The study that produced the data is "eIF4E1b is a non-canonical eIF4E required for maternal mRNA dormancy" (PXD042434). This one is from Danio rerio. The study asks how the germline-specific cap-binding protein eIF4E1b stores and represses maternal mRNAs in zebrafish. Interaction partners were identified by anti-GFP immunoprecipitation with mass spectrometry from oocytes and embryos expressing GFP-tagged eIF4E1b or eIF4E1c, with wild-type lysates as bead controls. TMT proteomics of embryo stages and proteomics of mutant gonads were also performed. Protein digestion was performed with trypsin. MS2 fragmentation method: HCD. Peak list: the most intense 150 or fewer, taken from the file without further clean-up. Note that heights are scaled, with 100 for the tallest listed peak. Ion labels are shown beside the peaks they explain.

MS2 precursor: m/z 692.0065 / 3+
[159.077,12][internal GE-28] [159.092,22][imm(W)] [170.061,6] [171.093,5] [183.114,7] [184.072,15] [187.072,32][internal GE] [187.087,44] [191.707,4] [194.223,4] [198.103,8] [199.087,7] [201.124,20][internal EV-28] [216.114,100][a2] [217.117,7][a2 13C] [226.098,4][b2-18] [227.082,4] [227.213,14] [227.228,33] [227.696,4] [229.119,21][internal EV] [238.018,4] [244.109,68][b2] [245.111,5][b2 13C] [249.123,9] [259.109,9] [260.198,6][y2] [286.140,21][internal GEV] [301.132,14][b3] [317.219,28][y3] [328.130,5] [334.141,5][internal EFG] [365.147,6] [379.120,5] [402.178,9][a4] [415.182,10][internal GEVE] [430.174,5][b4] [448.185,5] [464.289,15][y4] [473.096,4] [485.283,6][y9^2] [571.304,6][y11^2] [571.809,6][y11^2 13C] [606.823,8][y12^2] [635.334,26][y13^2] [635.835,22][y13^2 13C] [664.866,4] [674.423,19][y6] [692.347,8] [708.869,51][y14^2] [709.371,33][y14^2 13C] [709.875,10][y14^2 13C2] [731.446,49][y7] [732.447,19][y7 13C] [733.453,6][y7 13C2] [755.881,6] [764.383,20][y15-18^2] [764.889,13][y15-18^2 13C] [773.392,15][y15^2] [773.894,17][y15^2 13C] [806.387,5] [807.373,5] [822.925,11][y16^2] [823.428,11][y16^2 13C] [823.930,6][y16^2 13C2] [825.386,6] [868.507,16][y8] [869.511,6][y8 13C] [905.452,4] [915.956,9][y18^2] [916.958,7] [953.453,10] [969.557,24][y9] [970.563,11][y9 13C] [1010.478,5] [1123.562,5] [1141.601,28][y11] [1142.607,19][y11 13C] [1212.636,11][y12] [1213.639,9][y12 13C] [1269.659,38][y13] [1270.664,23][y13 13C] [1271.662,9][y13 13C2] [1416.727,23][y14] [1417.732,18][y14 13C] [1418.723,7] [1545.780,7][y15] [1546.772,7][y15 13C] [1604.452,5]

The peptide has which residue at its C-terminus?
Residue: lysine (K).

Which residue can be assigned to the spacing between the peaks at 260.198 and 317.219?
Difference 57.021, in line with glycine (G) (residue mass 57.021).

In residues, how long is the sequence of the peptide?
The peptide is 20 residues long.

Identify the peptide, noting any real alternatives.
GWGEVEFGAGDTHGPLFGLK - 98%

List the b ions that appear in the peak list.
b2, b3 and b4.

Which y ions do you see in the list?
y2, y3, y4, y6, y7, y8, y9, y11, y12, y13, y14, y15, y16 and y18.